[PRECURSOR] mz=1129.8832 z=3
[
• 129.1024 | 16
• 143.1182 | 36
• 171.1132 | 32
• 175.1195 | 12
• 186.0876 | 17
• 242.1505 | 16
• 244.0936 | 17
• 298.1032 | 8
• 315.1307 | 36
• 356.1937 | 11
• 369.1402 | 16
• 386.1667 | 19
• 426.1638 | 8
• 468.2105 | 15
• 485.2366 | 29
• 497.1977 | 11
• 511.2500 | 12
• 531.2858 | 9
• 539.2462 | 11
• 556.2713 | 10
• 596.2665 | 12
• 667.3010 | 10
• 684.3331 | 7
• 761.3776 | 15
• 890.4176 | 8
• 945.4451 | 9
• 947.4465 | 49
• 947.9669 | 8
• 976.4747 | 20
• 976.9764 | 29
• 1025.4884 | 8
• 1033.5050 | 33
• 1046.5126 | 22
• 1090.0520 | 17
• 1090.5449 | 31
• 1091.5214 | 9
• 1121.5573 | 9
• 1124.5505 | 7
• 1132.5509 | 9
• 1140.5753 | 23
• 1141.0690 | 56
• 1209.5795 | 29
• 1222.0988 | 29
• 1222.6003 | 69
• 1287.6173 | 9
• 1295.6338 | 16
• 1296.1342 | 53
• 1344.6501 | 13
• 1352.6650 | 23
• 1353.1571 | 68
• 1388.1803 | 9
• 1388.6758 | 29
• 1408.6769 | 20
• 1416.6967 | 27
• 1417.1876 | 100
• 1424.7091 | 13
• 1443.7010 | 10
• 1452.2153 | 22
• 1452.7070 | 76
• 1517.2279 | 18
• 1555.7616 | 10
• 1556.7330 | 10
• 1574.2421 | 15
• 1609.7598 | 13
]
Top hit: AVANEAGANFYTINGPEIMSKYVGETEENLR
Estimated probability: 0.50
Close rivals: AVANEAGANFYTINGPELMSKYVGETEENLR - 0.50
Assigned peaks, assuming the first: 175.1195 = y1, 531.2858 = y4, 761.3776 = y6, 890.4176 = y7, 947.4465 = y8, 1046.5126 = y9, 1209.5795 = y10, 1424.7091 = y12, 1555.7616 = y13, 947.9669 = y16²⁺, 976.4747 = y17²⁺, 1033.5050 = y18²⁺, 1090.0520 = y19²⁺, 1140.5753 = y20²⁺, 1222.0988 = y21²⁺, 1295.6338 = y22²⁺, 1352.6650 = y23²⁺, 1388.1803 = y24²⁺, 1416.6967 = y25²⁺, 1452.2153 = y26²⁺, 171.1132 = b2, 242.1505 = b3, 356.1937 = b4, 485.2366 = b5, 556.2713 = b6, 684.3331 = b8, 945.4451 = b10, 1443.7010 = y26-NH3²⁺, 468.2105 = b5-NH3, 539.2462 = b6-NH3, 596.2665 = b7-NH3, 667.3010 = b8-NH3, 143.1182 = a2, 186.0876 = internal AN, 244.0936 = internal NE, 315.1307 = internal ANE, 386.1667 = internal ANEA, 976.9764 = y17²⁺ 13C, 1090.5449 = y19²⁺ 13C, 1141.0690 = y20²⁺ 13C, 1222.6003 = y21²⁺ 13C, 1353.1571 = y23²⁺ 13C

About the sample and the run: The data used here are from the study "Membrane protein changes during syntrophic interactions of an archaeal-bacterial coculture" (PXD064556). Organisms in this study: Nitratidesulfovibrio vulgaris str. Hildenborough and Methanococcus maripaludis S2. Recorded for this sample: treatment: monoculture; material: whole cells; medium: CCMA medium, anaerobic, 37 °C; time: stationary phase. Digestion: trypsin. Precursors were fragmented using HCD; instrument: Orbitrap Exploris 480.